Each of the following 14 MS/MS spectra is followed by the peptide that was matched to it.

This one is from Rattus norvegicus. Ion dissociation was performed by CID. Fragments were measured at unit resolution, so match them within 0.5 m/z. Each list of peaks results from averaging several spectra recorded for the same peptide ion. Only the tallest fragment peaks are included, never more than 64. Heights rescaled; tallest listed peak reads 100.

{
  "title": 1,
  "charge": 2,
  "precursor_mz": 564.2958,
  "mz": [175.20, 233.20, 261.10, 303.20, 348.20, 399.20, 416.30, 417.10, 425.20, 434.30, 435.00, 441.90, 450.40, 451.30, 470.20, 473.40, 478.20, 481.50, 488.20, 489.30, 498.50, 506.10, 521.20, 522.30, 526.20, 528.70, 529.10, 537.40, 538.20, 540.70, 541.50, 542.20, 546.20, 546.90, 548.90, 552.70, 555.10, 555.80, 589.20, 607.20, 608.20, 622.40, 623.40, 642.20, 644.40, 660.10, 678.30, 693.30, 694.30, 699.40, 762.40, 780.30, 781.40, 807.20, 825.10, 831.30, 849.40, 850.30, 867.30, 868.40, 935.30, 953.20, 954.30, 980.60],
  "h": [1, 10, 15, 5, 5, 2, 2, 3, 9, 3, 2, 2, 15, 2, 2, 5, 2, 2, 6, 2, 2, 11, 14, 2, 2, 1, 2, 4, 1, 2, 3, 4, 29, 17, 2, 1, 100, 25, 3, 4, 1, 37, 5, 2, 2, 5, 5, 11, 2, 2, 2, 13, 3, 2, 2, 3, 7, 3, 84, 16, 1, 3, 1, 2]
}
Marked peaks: 233.20 -> a2, 261.10 -> b2, 303.20 -> y2, 348.20 -> b3, 417.10 -> b4-H2O, 425.20 -> y8-H2O^2, 434.30 -> y8^2, 450.40 -> y3, 451.30 -> y3 M+1, 478.20 -> a5, 488.20 -> b5-H2O, 489.30 -> b5-H2O M+1, 506.10 -> b5, 521.20 -> y4, 522.30 -> y4 M+1, 555.10 -> p-H2O^2, 589.20 -> b6-H2O, 607.20 -> b6, 608.20 -> b6 M+1, 622.40 -> y5, 623.40 -> y5 M+1, 678.30 -> b7, 693.30 -> y6, 694.30 -> y6 M+1, 780.30 -> y7, 781.40 -> y7 M+1, 807.20 -> b8-H2O, 849.40 -> y8-H2O, 867.30 -> y8, 868.40 -> y8 M+1
Rank 1: FLSSATAFQR
Confidence in the match: secure

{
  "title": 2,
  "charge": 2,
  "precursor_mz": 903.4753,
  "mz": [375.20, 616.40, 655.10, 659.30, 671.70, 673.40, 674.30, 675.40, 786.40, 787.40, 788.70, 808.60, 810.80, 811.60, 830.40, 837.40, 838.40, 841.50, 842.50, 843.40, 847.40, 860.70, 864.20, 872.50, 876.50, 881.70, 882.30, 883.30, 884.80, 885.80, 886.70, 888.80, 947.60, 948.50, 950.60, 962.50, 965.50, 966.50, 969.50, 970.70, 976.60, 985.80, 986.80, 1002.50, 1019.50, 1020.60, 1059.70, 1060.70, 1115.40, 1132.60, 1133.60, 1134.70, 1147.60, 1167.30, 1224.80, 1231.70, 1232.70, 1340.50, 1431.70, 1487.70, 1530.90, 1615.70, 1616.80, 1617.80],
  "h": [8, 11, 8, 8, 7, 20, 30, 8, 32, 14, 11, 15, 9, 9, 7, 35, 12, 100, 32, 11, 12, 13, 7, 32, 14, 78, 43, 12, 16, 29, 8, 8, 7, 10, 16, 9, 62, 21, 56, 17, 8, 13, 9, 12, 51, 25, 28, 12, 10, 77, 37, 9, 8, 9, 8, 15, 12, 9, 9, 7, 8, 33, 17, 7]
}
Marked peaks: 375.20 -> y3, 616.40 -> y5, 674.30 -> b6, 675.40 -> b6 M+1, 837.40 -> b7, 838.40 -> b7 M+1, 841.50 -> y7, 842.50 -> y7 M+1, 876.50 -> b8-H2O, 947.60 -> b9-H2O, 948.50 -> b9-NH3, 965.50 -> b9, 966.50 -> b9 M+1, 969.50 -> y9, 1132.60 -> y10, 1133.60 -> y10 M+1, 1231.70 -> y11, 1232.70 -> y11 M+1, 1431.70 -> b13, 1530.90 -> b14
Rank 1: DFLAQVYGAPQLQVEK
Confidence in the match: probable

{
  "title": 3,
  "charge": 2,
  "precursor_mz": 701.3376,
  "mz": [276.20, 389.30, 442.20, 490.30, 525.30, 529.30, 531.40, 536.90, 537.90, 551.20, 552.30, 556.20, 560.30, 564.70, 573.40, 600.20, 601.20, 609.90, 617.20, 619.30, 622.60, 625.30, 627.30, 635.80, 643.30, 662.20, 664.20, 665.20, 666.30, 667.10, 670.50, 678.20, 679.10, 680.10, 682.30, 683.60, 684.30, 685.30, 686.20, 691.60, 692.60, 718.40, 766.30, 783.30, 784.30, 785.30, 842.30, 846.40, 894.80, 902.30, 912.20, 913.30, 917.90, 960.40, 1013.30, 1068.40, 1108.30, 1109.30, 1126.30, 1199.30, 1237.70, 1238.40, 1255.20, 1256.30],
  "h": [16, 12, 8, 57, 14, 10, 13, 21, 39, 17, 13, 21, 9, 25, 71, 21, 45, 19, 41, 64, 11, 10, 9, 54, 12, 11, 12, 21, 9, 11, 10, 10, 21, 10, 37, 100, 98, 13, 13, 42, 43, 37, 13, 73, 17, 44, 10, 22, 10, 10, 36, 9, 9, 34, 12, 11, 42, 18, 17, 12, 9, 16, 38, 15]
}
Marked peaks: 276.20 -> y2, 389.30 -> y3, 442.20 -> b4, 490.30 -> y4, 537.90 -> y9^2, 556.20 -> b5, 573.40 -> y10^2, 619.30 -> y5, 684.30 -> b6, 685.30 -> b6 M+1, 692.60 -> p-H2O^2, 718.40 -> y6, 766.30 -> b7-NH3, 783.30 -> b7, 784.30 -> b7 M+1, 846.40 -> y7, 960.40 -> y8, 1013.30 -> b9
Rank 1: C[Pyro-carbamidomethyl]IANNQVETLEK
Confidence in the match: secure

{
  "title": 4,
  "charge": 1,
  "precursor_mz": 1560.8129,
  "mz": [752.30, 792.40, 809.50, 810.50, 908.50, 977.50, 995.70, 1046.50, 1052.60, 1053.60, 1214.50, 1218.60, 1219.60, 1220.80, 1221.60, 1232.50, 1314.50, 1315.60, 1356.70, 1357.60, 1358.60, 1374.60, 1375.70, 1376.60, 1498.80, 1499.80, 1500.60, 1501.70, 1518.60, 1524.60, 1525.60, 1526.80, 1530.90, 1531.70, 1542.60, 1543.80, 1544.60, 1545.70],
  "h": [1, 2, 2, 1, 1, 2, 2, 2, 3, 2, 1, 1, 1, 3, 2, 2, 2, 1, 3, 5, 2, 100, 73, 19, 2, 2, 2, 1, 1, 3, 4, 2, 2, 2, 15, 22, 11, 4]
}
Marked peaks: 1052.60 -> y12, 1053.60 -> y12 M+1, 1220.80 -> y14, 1374.60 -> y16, 1375.70 -> y16 M+1, 1542.60 -> p-H2O, 1543.80 -> p-NH3
Rank 1: GEPGPAGSVGPVGAVGPR
Confidence in the match: probable

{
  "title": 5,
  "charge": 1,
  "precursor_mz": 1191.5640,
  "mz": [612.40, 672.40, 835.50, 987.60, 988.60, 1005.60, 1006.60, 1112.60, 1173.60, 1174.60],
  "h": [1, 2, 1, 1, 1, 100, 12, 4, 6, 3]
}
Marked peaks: 672.40 -> y6, 1005.60 -> y9, 1006.60 -> y9 M+1, 1173.60 -> p-H2O
Rank 1: ADGLYPVADDR
Confidence in the match: probable

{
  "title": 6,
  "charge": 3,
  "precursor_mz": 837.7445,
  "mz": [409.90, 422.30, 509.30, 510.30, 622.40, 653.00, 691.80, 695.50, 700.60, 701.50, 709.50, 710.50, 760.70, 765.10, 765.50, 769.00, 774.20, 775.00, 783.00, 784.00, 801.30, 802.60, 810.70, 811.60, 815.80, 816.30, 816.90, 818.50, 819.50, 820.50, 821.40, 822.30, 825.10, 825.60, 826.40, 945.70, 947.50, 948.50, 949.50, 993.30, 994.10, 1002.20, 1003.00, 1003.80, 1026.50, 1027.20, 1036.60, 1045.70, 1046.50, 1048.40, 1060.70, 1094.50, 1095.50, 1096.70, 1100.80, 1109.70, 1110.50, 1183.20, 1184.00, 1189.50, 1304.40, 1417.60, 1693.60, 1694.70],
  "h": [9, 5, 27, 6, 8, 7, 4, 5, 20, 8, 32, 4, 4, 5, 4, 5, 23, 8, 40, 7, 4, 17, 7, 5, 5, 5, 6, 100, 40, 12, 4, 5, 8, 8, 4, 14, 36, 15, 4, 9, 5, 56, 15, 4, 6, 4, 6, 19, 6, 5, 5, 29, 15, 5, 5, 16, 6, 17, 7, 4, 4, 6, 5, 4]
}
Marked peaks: 409.90 -> y7^2, 422.30 -> y3, 509.30 -> y4, 510.30 -> y4 M+1, 622.40 -> y5, 700.60 -> b12-H2O^2, 709.50 -> b12^2, 774.20 -> b13-H2O^2 or b13-NH3^2, 783.00 -> b13^2, 818.50 -> y7, 819.50 -> y7 M+1, 825.10 -> y13^2, 945.70 -> y15^2 or b16^2, 947.50 -> y8, 948.50 -> y8 M+1, 993.30 -> b17-H2O^2 or b17-NH3^2, 1002.20 -> b17^2, 1026.50 -> b9, 1036.60 -> b18-H2O^2, 1045.70 -> b18^2, 1094.50 -> y9, 1095.50 -> y9 M+1, 1109.70 -> b19^2, 1183.20 -> b20^2, 1189.50 -> b10, 1417.60 -> b12
Rank 1: DNSAPHQIYYDLFEPVLSQFK
Confidence in the match: secure

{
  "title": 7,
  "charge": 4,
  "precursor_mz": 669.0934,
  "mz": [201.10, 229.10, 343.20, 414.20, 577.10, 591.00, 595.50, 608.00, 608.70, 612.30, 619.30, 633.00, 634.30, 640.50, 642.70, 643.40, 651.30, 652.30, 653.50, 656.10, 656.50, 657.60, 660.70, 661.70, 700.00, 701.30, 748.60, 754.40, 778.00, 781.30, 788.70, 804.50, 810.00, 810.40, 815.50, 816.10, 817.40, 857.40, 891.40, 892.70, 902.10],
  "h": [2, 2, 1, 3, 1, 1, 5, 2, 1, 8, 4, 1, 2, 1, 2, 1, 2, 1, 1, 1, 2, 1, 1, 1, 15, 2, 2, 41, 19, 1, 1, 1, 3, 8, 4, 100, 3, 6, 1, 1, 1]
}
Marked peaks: 201.10 -> a2, 414.20 -> b4, 595.50 -> y15^3, 619.30 -> y16^3, 700.00 -> y19^3, 754.40 -> y20^3, 778.00 -> y21^3, 816.10 -> y22^3, 857.40 -> y7-NH3
Rank 1: DINAYNGAAPTEKLPFPIIDDKDR
Confidence in the match: probable

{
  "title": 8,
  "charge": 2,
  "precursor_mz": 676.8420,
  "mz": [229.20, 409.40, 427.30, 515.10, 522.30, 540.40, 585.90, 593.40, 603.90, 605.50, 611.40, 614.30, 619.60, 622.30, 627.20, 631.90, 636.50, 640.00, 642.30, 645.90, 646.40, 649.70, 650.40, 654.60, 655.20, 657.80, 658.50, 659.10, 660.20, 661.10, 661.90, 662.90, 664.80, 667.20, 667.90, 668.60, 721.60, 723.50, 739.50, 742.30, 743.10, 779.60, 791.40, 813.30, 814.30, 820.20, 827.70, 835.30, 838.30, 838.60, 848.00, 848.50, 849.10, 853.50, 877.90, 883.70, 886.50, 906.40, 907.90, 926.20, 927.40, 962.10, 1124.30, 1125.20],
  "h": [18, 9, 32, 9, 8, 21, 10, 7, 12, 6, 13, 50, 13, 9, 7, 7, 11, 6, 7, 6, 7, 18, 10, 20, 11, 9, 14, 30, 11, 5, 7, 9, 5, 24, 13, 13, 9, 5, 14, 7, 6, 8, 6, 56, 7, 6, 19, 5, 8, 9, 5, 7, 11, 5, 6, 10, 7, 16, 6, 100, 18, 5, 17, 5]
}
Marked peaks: 229.20 -> y2, 427.30 -> y4, 515.10 -> b4, 522.30 -> y5-H2O, 540.40 -> y5, 593.40 -> y6-H2O, 611.40 -> y6, 614.30 -> b5, 667.90 -> p-H2O^2, 739.50 -> y7, 742.30 -> b6, 813.30 -> b7, 814.30 -> b7 M+1, 838.60 -> y8
Rank 1: C[Pyro-carbamidomethyl]LEEVQALPTPL
Confidence in the match: secure

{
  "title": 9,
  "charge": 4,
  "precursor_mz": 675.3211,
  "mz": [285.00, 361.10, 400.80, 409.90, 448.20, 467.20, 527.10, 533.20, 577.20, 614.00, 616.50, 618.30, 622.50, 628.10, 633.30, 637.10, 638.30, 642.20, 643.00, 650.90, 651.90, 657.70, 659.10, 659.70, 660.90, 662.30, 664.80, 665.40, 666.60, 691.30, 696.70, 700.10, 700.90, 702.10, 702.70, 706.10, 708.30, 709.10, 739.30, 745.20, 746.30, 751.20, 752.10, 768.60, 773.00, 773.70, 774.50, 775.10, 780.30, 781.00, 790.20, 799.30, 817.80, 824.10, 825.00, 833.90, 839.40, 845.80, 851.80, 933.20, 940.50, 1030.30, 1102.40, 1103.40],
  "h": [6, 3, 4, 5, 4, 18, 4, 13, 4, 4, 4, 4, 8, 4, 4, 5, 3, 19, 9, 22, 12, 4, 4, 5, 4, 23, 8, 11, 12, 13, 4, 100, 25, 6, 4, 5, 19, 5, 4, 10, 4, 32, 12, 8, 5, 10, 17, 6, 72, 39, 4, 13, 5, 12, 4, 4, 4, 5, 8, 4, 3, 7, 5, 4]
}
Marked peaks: 361.10 -> b4, 448.20 -> b5, 467.20 -> y13^3 or y8^2, 533.20 -> y15^3, 577.20 -> b6, 650.90 -> b13^2, 665.40 -> y19^3, 700.10 -> y13^2, 706.10 -> b7, 708.30 -> y20^3, 751.20 -> y21^3, 780.30 -> y22^3, 799.30 -> y15^2, 824.10 -> y23^3, 1102.40 -> b11, 1103.40 -> b11 M+1
Rank 1: GGDMSEEKPGNPTPTAVPDGENKKDK
Confidence in the match: secure

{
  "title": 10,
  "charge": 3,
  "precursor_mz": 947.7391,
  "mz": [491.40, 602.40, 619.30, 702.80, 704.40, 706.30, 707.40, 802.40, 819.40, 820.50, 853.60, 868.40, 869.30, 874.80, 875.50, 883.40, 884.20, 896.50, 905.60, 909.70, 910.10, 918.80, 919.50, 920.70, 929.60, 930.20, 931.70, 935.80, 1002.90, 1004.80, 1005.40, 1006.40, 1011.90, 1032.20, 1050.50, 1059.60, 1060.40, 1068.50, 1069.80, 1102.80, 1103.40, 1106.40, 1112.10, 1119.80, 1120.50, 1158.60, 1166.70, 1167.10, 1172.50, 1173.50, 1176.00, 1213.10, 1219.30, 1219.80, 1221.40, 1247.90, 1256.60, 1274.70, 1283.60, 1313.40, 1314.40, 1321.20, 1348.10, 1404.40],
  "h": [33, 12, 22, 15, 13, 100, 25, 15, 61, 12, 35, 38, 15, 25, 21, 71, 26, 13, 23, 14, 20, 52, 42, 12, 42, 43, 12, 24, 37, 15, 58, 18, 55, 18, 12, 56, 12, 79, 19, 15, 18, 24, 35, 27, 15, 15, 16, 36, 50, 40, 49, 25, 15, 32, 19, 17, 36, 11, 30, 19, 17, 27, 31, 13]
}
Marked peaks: 491.40 -> y4, 619.30 -> y5, 702.80 -> b13^2, 704.40 -> b7, 706.30 -> y6, 707.40 -> y6 M+1, 819.40 -> y7, 820.50 -> y7 M+1, 868.40 -> b16^2, 905.60 -> y16^2, 918.80 -> b17^2, 1004.80 -> y18^2, 1005.40 -> y9, 1006.40 -> y9 M+1, 1011.90 -> b19^2, 1032.20 -> b10, 1059.60 -> b20-H2O^2, 1068.50 -> b20^2, 1069.80 -> y19^2, 1106.40 -> y10, 1112.10 -> b21^2, 1176.00 -> b22^2, 1213.10 -> y22^2, 1219.80 -> b23^2, 1221.40 -> y11, 1256.60 -> y23^2, 1274.70 -> b24-H2O^2, 1283.60 -> b24^2, 1321.20 -> y24^2, 1348.10 -> b25^2, 1404.40 -> b13
Rank 1: AEESGETEAQKEDSEDTGELSQSQEK
Confidence in the match: secure

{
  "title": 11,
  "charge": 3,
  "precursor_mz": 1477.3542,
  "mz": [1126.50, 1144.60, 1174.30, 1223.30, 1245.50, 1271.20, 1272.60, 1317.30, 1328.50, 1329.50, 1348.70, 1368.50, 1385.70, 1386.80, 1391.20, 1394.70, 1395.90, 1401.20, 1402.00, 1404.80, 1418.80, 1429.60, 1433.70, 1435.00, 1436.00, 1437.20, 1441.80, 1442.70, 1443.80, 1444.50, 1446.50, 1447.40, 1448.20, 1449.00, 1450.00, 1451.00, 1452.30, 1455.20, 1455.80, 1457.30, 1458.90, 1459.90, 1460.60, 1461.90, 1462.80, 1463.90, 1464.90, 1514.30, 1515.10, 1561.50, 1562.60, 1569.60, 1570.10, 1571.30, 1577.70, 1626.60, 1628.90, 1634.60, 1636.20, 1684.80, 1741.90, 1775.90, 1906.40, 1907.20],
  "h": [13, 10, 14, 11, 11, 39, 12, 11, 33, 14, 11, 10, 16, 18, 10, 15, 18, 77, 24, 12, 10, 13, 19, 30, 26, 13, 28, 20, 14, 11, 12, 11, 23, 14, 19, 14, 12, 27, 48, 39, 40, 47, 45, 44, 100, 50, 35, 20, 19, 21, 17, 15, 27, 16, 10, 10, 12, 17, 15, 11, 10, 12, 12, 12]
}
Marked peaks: 1144.60 -> b11-H2O, 1245.50 -> y11, 1271.20 -> y23^2, 1328.50 -> y24^2, 1514.30 -> y28^2, 1561.50 -> y14 or b15, 1628.90 -> b31^2, 1741.90 -> y32^2, 1775.90 -> b17, 1906.40 -> y35^2
Rank 1: ETPSGFTLDDVIQTGVDNPGHPFIMTVGC[Carbamidomethyl]VAGDEESYTVFK
Confidence in the match: probable

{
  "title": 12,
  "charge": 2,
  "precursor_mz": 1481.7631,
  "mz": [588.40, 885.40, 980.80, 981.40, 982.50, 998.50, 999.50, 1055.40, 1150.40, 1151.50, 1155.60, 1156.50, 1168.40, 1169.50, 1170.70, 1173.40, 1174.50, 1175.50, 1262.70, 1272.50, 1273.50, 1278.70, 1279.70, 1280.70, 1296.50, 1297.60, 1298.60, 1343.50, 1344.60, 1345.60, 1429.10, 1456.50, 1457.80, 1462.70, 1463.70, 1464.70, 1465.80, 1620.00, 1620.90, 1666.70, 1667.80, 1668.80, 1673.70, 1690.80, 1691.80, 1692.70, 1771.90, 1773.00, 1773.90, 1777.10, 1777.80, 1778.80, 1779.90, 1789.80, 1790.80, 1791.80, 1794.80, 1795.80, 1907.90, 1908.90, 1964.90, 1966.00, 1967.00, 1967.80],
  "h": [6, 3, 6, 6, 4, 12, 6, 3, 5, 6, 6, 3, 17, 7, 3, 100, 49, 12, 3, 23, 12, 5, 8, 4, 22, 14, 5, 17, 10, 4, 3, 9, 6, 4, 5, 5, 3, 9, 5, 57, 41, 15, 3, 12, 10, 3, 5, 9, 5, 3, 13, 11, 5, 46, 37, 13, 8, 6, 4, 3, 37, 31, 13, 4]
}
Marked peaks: 885.40 -> b8, 981.40 -> b9-NH3, 982.50 -> b9-NH3 M+1, 998.50 -> b9, 999.50 -> b9 M+1, 1055.40 -> b10, 1150.40 -> b11-H2O, 1151.50 -> b11-NH3, 1168.40 -> b11, 1169.50 -> b11 M+1, 1173.40 -> y11, 1174.50 -> y11 M+1, 1272.50 -> y12, 1273.50 -> y12 M+1, 1296.50 -> b12, 1297.60 -> b12 M+1, 1343.50 -> y13, 1344.60 -> y13 M+1, 1456.50 -> y14, 1666.70 -> y16, 1667.80 -> y16 M+1, 1673.70 -> b16-NH3, 1690.80 -> b16, 1691.80 -> b16 M+1, 1771.90 -> b17-H2O, 1773.00 -> b17-NH3, 1773.90 -> b17-NH3 M+1, 1777.80 -> y17-NH3, 1778.80 -> y17-NH3 M+1, 1789.80 -> b17, 1790.80 -> b17 M+1, 1794.80 -> y17, 1795.80 -> y17 M+1, 1907.90 -> y18, 1908.90 -> y18 M+1, 1964.90 -> y19, 1966.00 -> y19 M+1
Rank 1: GC[Carbamidomethyl]VQQLQAIGLQPLLAVPTEEEPDSAAK
Confidence in the match: probable

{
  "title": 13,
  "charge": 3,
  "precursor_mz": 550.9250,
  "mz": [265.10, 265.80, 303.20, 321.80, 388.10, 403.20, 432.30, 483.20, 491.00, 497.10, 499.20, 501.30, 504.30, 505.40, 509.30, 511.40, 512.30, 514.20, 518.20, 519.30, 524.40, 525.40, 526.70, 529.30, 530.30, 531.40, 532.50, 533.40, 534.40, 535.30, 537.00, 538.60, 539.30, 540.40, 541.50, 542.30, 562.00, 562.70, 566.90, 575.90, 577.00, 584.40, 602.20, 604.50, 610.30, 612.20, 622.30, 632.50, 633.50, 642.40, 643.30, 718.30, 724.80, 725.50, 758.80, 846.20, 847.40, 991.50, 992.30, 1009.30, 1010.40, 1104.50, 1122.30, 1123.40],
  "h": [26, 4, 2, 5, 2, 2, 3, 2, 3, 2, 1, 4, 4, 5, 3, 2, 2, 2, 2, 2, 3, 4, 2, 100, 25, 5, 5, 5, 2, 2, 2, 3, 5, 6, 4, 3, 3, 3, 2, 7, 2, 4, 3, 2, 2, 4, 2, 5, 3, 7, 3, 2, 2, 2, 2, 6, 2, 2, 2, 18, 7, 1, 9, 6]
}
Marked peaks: 265.10 -> y4^2, 303.20 -> y2, 388.10 -> b4, 432.30 -> y3, 501.30 -> b5, 525.40 -> y8^2, 529.30 -> y4, 530.30 -> y4 M+1, 575.90 -> y9^2, 602.20 -> b6, 632.50 -> y10^2, 642.40 -> y5, 643.30 -> y5 M+1, 724.80 -> y12^2, 846.20 -> b8, 1009.30 -> b9, 1010.40 -> b9 M+1, 1122.30 -> b10, 1123.40 -> b10 M+1
Rank 1: DSGQLTDEYLPEQR
Confidence in the match: secure

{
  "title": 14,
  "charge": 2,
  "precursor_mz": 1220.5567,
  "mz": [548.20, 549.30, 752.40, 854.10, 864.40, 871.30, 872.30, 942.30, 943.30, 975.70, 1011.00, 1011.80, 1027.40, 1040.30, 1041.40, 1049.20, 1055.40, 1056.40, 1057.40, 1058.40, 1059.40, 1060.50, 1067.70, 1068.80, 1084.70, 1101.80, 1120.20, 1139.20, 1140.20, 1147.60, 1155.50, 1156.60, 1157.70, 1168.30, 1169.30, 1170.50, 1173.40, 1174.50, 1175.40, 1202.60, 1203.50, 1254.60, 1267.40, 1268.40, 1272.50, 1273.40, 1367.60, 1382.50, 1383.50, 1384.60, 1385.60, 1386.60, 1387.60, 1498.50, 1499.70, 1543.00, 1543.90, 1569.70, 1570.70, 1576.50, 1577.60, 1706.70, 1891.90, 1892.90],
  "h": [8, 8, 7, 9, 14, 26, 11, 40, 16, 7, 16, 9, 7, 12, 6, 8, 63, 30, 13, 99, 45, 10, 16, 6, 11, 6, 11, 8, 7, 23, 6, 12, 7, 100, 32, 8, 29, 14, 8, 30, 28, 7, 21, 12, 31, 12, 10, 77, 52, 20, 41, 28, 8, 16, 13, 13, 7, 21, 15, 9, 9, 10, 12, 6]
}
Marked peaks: 548.20 -> b5, 854.10 -> y15^2, 864.40 -> y7, 871.30 -> b7, 872.30 -> b7 M+1, 942.30 -> b8, 943.30 -> b8 M+1, 975.70 -> y17^2, 1011.00 -> b18^2, 1027.40 -> a9, 1049.20 -> y18^2, 1055.40 -> b9, 1056.40 -> b9 M+1, 1058.40 -> y9, 1059.40 -> y9 M+1, 1067.70 -> b19^2, 1084.70 -> y19^2, 1147.60 -> b20^2, 1155.50 -> y10-H2O, 1168.30 -> b10, 1169.30 -> b10 M+1, 1173.40 -> y10, 1174.50 -> y10 M+1, 1254.60 -> y11-H2O, 1267.40 -> b11, 1268.40 -> b11 M+1, 1272.50 -> y11, 1273.40 -> y11 M+1, 1367.60 -> y12-H2O, 1382.50 -> b12, 1383.50 -> b12 M+1, 1385.60 -> y12, 1386.60 -> y12 M+1, 1569.70 -> y14, 1570.70 -> y14 M+1, 1576.50 -> b14, 1577.60 -> b14 M+1, 1706.70 -> y15, 1891.90 -> b17
Rank 1: C[Pyro-carbamidomethyl]EAFGWHAIIVDGHSVEELC[Carbamidomethyl]K
Confidence in the match: secure